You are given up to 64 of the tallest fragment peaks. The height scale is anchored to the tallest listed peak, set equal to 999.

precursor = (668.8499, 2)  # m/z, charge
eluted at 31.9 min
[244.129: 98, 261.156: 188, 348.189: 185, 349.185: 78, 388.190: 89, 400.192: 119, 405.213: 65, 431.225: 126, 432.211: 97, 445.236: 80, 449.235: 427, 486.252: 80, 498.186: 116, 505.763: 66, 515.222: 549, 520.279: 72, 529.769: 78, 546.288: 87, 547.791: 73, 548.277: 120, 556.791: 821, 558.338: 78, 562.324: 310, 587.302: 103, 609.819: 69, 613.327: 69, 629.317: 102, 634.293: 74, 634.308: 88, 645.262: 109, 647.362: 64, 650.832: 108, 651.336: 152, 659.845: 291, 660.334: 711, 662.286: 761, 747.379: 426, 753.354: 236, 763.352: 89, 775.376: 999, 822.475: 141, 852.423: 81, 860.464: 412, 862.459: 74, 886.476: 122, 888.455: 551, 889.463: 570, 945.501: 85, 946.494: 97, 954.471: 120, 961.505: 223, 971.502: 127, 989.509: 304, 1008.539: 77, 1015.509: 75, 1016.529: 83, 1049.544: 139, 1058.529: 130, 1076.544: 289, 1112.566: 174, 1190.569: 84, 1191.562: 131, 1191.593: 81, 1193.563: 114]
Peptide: RGDADFILTSNK
How sure: almost certain, 99%
Alternative assignments: none
Modifications: none; Calculated mass: 1335.6783 Da; Matched intensity: 67%; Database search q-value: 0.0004; Observed mass: 1335.685 Da
Peak assignments: {"y2": 261.156, "y3": 348.189, "y4": 449.235, "y5": 562.324, "y7": 822.475, "y9": 1008.539, "b4": 400.192, "b5": 515.222, "b6": 662.286, "b7": 775.376, "b7^2": 388.190, "b8": 888.455, "b9": 989.509, "b10": 1076.544, "b11": 1190.569, "y2-NH3": 244.129, "y4-H2O": 431.225, "y4-NH3": 432.211, "b5-NH3": 498.186, "b6-NH3": 645.262, "b9-H2O": 971.502, "b9-H2O^2": 486.252, "b10-H2O": 1058.529, "b10-H2O^2": 529.769, "a6": 634.293, "a7": 747.379, "a8": 860.464, "prec-H2O^2": 659.845, "prec-NH3^2": 660.334, "b8+i": 889.463}

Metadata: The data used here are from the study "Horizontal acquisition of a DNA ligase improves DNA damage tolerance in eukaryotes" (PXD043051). Material from Adineta vaga was analysed. Sample conditions: material: whole animal soluble protein extract. Digested with trypsin. For these measurements the instrument was timsTOF Pro.